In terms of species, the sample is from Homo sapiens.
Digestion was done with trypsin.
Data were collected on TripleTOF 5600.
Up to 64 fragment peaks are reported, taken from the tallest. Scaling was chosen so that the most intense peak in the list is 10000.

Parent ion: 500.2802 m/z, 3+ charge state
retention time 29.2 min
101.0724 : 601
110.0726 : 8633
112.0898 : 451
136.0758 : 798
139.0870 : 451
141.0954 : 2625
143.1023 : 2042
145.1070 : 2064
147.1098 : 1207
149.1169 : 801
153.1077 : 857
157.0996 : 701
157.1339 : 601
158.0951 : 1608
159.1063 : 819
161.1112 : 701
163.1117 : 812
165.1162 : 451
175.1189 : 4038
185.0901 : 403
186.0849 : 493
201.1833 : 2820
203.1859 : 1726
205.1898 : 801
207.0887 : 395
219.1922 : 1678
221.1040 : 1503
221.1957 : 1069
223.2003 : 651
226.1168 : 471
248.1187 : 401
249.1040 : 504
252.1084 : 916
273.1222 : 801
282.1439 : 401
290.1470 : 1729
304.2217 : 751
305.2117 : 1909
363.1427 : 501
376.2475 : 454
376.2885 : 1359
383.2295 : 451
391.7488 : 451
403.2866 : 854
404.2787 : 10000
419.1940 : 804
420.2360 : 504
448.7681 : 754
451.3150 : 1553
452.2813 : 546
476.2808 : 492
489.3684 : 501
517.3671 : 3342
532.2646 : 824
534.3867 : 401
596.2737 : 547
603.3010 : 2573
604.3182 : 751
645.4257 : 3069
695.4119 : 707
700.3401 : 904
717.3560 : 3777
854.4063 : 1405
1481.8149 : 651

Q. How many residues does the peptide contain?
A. The peptide is 10 residues long.

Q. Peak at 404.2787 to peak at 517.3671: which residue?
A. The distance between the peaks is 113.0884, which fits the residue mass of leucine or isoleucine (L/I), 113.0841.

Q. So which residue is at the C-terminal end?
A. Arginine, symbol R.

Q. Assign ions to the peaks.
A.
  175.1189 y1 +R
  290.1470 y2 +D
  419.1940 y3 +E
  532.2646 y4 +L
  603.3010 y5 +A
  717.3560 y6 +N
  854.4063 y7 +H
  404.2787 b1 +(+304.21)-V
  517.3671 b2 +I
  645.4257 b3 +Q
  391.7488 b4 2+ +H
  448.7681 b5 2+ +N
  158.0951 y1-NH3
  273.1222 y2-NH3
  383.2295 b4-NH3 2+
  376.2885 a1
  489.3684 a2
  252.1084 int. HN
  101.0724 immonium Q
  110.0726 immonium H
  305.2117 intact tag

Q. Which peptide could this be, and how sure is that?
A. (+304.21)-VIQHNALEDR 99%

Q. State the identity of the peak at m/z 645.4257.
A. The ion b3 accounts for m/z 645.4257: the first 3 residues (VIQ), charge 1+.

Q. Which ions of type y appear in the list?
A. y1, y2, y3, y4, y5, y6 and y7.

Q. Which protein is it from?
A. Dynamin-like GTPase OPA1, mitochondrial (OPA1, O60313), residues 724 to 733.